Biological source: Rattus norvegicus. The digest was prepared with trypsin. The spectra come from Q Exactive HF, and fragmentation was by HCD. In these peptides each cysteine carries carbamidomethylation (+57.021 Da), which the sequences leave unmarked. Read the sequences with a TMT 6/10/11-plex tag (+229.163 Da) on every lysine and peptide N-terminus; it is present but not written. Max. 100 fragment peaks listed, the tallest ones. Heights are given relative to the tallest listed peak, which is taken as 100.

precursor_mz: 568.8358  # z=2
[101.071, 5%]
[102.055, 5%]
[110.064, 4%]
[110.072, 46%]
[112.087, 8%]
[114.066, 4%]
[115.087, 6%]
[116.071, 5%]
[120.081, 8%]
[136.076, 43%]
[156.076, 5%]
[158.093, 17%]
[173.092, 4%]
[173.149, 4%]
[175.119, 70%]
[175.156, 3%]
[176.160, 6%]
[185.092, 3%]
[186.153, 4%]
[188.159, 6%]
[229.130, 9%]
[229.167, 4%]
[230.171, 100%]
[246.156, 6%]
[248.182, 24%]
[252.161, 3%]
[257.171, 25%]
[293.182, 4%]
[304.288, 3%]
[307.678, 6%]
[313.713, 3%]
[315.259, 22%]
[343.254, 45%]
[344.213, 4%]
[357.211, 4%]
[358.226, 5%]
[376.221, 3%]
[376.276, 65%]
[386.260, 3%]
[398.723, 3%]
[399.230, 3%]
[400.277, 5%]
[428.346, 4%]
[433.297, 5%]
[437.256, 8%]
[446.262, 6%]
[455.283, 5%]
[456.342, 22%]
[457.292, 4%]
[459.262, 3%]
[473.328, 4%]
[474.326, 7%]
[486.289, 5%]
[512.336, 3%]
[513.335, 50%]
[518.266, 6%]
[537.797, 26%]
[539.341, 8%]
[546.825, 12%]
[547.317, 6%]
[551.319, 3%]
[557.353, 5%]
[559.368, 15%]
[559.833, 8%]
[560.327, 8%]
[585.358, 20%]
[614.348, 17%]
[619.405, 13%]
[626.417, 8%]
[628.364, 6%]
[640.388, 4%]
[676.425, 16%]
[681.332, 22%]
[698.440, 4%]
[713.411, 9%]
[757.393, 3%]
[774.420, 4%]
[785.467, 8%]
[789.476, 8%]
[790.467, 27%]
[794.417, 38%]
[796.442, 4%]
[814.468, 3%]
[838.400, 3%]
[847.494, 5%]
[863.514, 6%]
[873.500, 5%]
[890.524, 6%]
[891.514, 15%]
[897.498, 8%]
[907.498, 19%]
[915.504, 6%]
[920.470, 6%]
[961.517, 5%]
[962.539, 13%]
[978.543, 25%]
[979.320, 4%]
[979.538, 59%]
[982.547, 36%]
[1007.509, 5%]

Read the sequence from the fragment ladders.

From precursor m/z 568.8358 and charge 2+, the neutral mass comes to 1135.657 Da.

y fragments, read from the C-terminus, starting with one water and one proton (19.018):
y1 175.119: +156.101 = R
y2 246.156: +71.037 = A
y? 518.266: +272.110 = a gap (residues unknown)
y? 681.332: +163.066 = Y
y? 794.417: +113.085 = L/I
Last y -> MH+ (whole peptide): 342.25 = L/I with the terminal +229.16

Take a proton (1.007) as the start and read the b series from the N-terminus:
b1 343.254: +342.247 = L/I with the terminal +229.16
b2 456.342: +113.088 = L/I
b3 619.405: +163.063 = Y
b4 676.425: +57.020 = G
b5 790.467: +114.042 = N
b6 891.514: +101.047 = T
Difference between MH+ less water and the last b ion: 227.14 = a gap that could be A + R, or L/I + N, or Q + V

With a calculated mass of 1135.655 Da, LLYGNTAR is the matched peptide. The steps do not tell L from I, so the letters chosen there are not shown by the ladders.

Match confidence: 99%
Peak identities: 175.119 y1 | 246.156 y2 | 518.266 y5 | 681.332 y6 | 794.417 y7 | 343.254 b1 | 456.342 b2 | 619.405 b3 | 676.425 b4 | 790.467 b5 | 891.514 b6 | 158.093 y1-17 | 229.130 y2-17 | 873.500 b6-18 | 315.259 a1 | 428.346 a2 | 863.514 a6 | 559.833 precursor-18^2 | 560.327 precursor-17^2 | 112.087 imm. R-17 | 136.076 imm. Y | 230.171 cleaved tag
Likely interfering peptide: LNQISYEDHK, charge 3, m/z 568.98; its peaks: 376.276 y1 | 513.335 y2 | 585.358 b3 | 628.364 y3 | 698.440 b4 | 785.467 b5 | 920.470 y5